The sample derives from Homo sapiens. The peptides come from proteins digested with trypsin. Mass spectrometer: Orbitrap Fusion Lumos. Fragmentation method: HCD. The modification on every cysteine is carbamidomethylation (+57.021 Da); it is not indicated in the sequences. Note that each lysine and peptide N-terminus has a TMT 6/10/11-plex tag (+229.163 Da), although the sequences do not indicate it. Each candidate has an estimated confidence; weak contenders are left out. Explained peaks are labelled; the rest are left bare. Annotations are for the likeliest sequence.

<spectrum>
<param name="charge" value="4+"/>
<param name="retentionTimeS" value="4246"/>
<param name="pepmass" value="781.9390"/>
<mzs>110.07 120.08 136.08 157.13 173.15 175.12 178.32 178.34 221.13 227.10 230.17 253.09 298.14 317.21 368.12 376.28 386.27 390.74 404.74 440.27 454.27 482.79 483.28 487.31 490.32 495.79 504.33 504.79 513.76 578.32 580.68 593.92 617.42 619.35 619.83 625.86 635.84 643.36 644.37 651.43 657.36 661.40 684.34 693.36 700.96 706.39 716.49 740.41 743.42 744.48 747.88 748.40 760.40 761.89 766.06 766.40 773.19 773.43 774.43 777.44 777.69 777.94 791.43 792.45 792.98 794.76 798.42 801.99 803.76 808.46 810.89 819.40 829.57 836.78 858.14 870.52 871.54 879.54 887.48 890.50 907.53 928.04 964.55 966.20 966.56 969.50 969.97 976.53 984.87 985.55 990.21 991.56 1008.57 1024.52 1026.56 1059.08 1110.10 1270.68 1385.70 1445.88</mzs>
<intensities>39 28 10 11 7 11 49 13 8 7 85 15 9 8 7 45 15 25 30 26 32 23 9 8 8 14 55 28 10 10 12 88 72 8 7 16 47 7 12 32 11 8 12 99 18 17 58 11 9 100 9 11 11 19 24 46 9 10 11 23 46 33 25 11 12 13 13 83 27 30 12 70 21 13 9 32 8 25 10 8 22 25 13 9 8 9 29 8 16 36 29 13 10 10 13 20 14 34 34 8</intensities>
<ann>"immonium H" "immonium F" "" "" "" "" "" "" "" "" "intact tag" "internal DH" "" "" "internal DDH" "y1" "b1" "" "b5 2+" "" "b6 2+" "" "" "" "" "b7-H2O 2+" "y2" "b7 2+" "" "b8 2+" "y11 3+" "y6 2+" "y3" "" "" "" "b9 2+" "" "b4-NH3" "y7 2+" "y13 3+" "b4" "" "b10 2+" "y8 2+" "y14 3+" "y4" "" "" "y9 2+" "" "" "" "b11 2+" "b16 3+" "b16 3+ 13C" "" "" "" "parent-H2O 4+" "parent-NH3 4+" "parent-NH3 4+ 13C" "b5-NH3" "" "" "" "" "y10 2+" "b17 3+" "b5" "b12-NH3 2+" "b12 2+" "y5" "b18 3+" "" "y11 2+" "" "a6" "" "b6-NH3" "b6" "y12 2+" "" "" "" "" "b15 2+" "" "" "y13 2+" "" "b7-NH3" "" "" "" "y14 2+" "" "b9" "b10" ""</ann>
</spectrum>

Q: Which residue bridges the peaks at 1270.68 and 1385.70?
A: A residue mass of 115.03, that of aspartate (D), matches the observed gap of 115.02.

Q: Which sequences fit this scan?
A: {"RGFAFVTFDDHDSVDKIVIQK": 0.99}